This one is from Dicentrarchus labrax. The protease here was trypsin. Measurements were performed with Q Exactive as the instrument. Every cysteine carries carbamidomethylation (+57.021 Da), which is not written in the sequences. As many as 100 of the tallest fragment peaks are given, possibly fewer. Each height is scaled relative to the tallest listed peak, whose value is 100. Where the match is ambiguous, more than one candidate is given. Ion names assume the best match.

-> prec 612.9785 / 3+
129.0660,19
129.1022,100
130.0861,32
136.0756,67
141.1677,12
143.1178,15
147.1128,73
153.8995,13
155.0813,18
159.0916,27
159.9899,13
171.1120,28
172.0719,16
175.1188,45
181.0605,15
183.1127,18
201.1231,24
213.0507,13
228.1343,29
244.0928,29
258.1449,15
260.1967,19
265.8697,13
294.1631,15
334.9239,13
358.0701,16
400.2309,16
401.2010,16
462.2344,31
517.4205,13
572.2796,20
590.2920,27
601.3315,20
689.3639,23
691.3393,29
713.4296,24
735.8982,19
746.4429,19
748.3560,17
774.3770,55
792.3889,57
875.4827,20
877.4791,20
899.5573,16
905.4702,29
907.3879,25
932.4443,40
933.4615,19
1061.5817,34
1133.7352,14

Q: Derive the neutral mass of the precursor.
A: 1835.914 Da, obtained as 3 × (m/z − 1.00728).

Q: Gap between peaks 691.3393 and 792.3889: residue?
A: The observed gap, 101.0496, agrees with the residue mass of threonine (T), 101.0477.

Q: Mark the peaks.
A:
147.1128	y1 +K
462.2344	y3 +WE
590.2920	y4 +Q
689.3639	y5 +V
932.4443	y7 +NE
691.3393	b5
792.3889	b6 +T
905.4702	b7 +L
129.1022	y1-18
130.0861	y1-17
258.1449	y2-18
572.2796	y4-18
774.3770	b6-18
877.4791	a7
228.1343	internal-LN
244.0928	internal-NE
136.0756	immonium Y
159.0916	immonium W

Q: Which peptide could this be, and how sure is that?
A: IREYETLNEVQWEK
How sure: 0.99

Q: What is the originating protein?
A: sphinganine-1-phosphate aldolase (sgpl1, A0A8C4EHV6), residues 132 to 145.

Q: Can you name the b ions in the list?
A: b5, b6 and b7.